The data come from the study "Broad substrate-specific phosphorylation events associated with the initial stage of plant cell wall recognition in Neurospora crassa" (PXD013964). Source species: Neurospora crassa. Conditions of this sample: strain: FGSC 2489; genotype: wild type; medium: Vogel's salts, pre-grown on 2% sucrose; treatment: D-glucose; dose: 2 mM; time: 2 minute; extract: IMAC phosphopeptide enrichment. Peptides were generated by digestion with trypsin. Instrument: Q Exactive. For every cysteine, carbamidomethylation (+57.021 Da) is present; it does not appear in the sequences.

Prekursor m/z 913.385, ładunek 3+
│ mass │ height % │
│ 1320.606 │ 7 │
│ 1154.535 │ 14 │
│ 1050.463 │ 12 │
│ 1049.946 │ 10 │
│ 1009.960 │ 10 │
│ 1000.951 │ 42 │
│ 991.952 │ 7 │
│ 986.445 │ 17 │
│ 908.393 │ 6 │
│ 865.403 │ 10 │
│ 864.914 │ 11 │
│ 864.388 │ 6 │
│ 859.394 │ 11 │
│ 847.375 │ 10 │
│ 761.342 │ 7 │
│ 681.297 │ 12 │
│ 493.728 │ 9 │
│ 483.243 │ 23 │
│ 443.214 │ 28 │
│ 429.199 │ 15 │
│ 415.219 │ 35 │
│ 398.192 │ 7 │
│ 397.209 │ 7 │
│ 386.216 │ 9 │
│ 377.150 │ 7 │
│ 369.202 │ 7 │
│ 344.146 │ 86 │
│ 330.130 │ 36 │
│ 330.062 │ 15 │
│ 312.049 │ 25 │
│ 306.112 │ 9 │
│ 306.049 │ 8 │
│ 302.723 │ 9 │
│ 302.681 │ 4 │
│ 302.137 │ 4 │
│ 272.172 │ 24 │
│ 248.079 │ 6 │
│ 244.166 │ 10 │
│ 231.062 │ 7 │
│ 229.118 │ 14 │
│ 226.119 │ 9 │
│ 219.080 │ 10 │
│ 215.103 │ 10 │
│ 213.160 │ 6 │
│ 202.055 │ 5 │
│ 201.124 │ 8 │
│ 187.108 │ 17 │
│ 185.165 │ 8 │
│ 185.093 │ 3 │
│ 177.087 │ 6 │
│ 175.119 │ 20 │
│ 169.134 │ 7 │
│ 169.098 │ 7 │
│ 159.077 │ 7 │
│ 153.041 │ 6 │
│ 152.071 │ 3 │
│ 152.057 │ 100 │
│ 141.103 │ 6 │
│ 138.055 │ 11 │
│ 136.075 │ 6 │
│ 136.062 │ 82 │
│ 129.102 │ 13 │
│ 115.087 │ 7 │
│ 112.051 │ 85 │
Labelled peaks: y1 (175.119) | y3 (369.202) | y4 (483.243) | y8 (986.445) | y8^2 (493.728) | y10 (1154.535) | b2 (229.118) | b3 (344.146) | b4 (443.214) | y12-98 (1320.606) | y19-98^2 (1049.946) | a2 (201.124) | a4 (415.219) | DDV internal (330.130) | DDVV internal (429.199) | Y immonium (136.075)
Candidates, best first:
* IDDVVPADGDRS(ph)PS(ph)PAPQYDNHGR - 0.90
Mods: phosphorylation on S12 and phosphorylation on S14
Monoisotopic mass: 2737.1171 Da
Share of listed intensity explained: 32%
Protein's organism: Neurospora crassa
Order taken from the database: I1-D2, V5-S14, P15-A16, P17-D20, H22-G23